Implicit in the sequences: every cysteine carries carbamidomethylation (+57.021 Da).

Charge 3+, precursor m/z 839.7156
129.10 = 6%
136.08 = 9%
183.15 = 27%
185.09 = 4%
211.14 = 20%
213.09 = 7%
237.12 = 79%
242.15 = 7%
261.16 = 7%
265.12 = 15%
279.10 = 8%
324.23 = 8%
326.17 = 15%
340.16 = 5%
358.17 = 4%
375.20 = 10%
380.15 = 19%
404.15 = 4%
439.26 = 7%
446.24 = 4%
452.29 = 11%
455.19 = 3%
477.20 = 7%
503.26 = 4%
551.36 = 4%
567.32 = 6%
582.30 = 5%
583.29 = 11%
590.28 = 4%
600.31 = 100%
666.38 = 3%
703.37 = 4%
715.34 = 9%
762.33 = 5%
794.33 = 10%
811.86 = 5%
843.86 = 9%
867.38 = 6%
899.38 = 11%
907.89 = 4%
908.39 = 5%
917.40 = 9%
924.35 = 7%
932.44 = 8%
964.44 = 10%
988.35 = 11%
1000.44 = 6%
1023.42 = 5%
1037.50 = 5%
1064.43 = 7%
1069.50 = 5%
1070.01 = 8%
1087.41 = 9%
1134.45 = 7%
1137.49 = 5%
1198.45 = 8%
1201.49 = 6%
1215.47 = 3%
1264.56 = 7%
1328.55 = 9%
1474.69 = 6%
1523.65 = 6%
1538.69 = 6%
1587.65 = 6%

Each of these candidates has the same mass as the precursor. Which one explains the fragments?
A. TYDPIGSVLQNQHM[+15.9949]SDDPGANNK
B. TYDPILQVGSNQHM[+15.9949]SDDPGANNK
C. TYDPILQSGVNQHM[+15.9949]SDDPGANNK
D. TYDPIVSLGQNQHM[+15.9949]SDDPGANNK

TYDPILQVGSNQHM[+15.9949]SDDPGANNK, candidate B.

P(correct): 0.99
Peak identities:
600.31,y6+
237.12,a2+
183.15,internal PI-CO
211.14,internal PI
380.15,b3+
326.17,internal DPI
265.12,b2+
583.29,y6-NH3+
452.29,internal PILQ
899.38,y9-H2O+
964.44,y18++
375.20,y3+
794.33,y15++
917.40,y9+
843.86,y16++
136.08,imm(Y)
715.34,y7+
324.23,internal PIL
1070.01,y20++ 13C
932.44,y18-CH4SO++
279.10,internal YD
242.15,internal LQ
213.09,internal DP
261.16,y2+
439.26,internal DPIL
1064.43,y10+
477.20,b4+
1523.65,y15-CH4SO+
1000.44,y10-CH4SO+
1587.65,y15+
129.10,y1-H2O+
1201.49,y11+
1037.50,y20-CH4SO++
908.39,y17++ 13C
1069.50,y20++
762.33,y15-CH4SO++
811.86,y16-CH4SO++
340.16,internal PGAN
1137.49,y11-CH4SO+
590.28,b5+
907.89,y17++
551.36,internal PILQV
185.09,internal DP-CO
503.26,y5+
703.37,b6+
446.24,y4+
358.17,y7++